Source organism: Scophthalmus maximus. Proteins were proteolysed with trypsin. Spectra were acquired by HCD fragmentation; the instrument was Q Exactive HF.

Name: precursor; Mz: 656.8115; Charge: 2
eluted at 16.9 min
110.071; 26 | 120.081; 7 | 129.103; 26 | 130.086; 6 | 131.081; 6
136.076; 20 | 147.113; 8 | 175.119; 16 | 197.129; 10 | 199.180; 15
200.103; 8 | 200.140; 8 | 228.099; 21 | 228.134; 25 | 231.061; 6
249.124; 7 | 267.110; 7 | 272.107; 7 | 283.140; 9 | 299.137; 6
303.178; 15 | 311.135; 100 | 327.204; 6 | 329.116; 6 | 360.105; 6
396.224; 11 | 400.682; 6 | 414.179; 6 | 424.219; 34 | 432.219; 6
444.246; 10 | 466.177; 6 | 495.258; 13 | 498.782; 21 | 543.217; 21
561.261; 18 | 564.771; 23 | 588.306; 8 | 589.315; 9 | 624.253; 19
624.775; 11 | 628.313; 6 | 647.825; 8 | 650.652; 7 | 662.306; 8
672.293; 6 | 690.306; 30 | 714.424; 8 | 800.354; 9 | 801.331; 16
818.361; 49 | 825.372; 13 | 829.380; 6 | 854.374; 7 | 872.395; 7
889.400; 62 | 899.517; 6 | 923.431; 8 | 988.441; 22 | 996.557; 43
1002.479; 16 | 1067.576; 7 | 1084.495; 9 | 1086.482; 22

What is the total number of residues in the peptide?
Residue count: 11.

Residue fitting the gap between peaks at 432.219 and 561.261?
The interval measures 129.042 and matches glutamate (E), residue mass 129.043.

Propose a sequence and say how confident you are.
(pyro)-QAQLAQEEEQR
Estimated confidence: firm

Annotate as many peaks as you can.
311.135 b3 | 889.400 y7 | 818.361 y6 | 424.219 b4 | 690.306 y5 | 561.261 y4 | 175.119 y1 | 1002.479 y8 | 801.331 y6-NH3 | 303.178 y2 | 495.258 b5 | 396.224 a4 | 800.354 y6-H2O | 283.140 a3 | 200.103 AQ internal | 432.219 y3 | 400.682 y6-H2O(2+) | 672.293 y5-H2O

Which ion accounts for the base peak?
m/z 311.135 is b3: the first 3 residues (QAQ), charge 1+.